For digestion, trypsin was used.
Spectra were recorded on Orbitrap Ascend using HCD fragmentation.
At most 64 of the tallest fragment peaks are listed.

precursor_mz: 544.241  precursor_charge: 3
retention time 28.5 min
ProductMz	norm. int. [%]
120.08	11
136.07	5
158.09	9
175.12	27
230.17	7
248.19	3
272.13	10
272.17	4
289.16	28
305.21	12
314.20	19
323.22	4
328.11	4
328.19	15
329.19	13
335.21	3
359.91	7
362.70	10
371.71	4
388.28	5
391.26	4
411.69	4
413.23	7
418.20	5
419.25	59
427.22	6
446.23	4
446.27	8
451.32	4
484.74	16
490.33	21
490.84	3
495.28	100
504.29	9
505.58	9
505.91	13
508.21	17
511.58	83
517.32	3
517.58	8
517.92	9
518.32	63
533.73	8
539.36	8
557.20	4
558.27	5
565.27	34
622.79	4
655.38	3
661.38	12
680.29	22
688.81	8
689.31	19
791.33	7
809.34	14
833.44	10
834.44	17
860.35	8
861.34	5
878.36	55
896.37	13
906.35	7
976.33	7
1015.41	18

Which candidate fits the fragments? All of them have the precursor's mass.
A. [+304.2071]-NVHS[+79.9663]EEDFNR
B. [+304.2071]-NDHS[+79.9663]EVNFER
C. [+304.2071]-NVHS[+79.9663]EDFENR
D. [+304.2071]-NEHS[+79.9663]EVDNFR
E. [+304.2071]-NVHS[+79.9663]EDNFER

Option: C; peptide: [+304.2071]-NVHS[+79.9663]EDFENR. Matched fragment ions of the b and y series: 11 for A, 4 for B, 14 for C, 2 for D and 12 for E.

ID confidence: very strong
Annotation:
y1 +R	175.12
y2 +N	289.16
y3 +E	418.20
y4 +F	565.27
y5 +D	680.29
y6 +E	809.34
y7 +S[+79.9663]	976.33
y8++ +H	557.20
b1 +[+304.2071]-N	419.25
b2 +V	518.32
b3 +H	655.38
b3++	328.19
b4++ +S[+79.9663]	411.69
b6++ +ED	533.73
y1-NH3	158.09
y2-NH3	272.13
y6-H2O	791.33
y7-H3PO4	878.36
y8-H3PO4	1015.41
y8-H3PO4++	508.21
b4-H3PO4++	362.70
b5-H3PO4++	427.22
b6-H3PO4++	484.74
b7-H3PO4++	558.27
b8-H3PO4++	622.79
a1	391.26
a2	490.33
parent-H3PO4+++	511.58
immonium F	120.08
tag ion	305.21